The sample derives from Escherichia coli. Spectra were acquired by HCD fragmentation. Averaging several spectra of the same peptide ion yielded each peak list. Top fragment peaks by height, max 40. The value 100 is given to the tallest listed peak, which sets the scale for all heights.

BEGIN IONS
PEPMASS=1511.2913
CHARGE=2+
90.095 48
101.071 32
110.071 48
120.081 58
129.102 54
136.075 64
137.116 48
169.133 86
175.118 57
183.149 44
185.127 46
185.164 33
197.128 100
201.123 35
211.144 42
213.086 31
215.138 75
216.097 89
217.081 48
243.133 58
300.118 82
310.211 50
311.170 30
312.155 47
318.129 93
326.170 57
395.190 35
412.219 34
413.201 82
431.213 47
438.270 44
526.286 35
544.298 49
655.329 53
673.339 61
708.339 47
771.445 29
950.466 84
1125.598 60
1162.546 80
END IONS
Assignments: 175.118: y_1 +R | 771.445: y_7 | 1125.598: y_10 +PQE | 217.081: b_2 +TN(+0.98) | 413.201: b_4 +PV | 526.286: b_5 +L | 395.190: b_4-H2O | 101.071: imm(Q) | 136.075: imm(Y)
Peptide candidates:
1. TN(+0.98)PVLQLNLANAYLQGGQPQEAANILNR (uncertain)